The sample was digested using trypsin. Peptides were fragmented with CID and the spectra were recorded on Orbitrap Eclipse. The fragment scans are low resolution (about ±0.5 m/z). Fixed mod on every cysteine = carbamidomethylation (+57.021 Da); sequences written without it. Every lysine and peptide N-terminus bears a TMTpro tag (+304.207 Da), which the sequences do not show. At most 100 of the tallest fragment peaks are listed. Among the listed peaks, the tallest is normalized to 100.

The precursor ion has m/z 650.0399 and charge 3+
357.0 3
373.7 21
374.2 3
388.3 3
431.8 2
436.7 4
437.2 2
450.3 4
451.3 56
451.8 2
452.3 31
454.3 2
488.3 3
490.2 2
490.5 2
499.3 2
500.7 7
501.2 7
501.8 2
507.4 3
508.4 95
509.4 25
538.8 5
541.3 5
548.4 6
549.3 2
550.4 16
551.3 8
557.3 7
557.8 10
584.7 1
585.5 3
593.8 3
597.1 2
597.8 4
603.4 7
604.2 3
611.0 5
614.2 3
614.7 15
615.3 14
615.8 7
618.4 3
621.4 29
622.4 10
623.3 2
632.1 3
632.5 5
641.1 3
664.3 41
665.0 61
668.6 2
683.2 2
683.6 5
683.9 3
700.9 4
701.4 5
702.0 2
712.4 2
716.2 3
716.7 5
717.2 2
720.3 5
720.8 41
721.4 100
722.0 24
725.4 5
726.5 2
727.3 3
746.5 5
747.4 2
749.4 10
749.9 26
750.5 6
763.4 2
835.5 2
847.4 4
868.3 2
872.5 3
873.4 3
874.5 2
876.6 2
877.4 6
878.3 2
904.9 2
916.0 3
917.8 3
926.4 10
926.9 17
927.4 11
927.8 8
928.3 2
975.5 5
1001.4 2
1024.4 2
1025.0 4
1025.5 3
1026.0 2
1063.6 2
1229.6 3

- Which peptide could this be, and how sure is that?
  YADAFQLDVLGK
How sure: 0.99

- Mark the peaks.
  451.3: y1+ | 508.4: y2+ | 621.4: y3+ | 725.4: b4+ | 872.5: b5+ | 557.8: b7++ | 614.7: b8++ | 664.3: b9++ | 721.4: b10++ | 749.4: b11++ | 509.4: y2+ isotope | 622.4: y3+ isotope | 726.5: b4+ isotope

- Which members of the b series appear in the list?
  b4, b5, b7, b8, b9, b10 and b11.

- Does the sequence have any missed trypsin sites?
  Missed cleavages: none.